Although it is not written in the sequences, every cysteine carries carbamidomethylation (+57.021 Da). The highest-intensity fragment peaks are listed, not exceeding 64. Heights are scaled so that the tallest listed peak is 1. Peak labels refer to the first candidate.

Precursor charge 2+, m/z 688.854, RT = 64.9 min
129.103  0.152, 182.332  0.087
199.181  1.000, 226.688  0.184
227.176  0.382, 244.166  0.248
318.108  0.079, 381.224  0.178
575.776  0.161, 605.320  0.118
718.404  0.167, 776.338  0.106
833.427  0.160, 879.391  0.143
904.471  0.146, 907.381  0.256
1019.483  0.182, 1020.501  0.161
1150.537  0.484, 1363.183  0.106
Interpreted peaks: y1-H2O = 129.103, a2 = 199.181, b2 = 227.176, y2 = 244.166, y3 = 381.224, y10^2 = 575.776, y5 = 605.320, y6 = 718.404, y7 = 833.427, y8 = 904.471, y9 = 1019.483, y10 = 1150.537
Interpretation: IIMDADLSHHPK (prob. 99%)
Calculated mass: 1375.6918 Da
From protein: Dolichol-phosphate mannosyltransferase subunit 1 (DPM1, O60762)
Protein positions: 115-126
Cleavage: one end was not made by the enzyme
Order not fixed by the main ion series: S8-H9, P11-K12

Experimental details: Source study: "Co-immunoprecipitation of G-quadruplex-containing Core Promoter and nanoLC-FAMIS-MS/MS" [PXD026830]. The sample under study is from Homo sapiens. Experimental condition: strain: HEK293T; material: nuclear extract; extract: pull-down with biotinylated G4-containing core promoter DNA; treatment: vehicle (DMSO). Protein digestion was performed with trypsin. Recorded with HCD fragmentation (instrument: Orbitrap Exploris 480).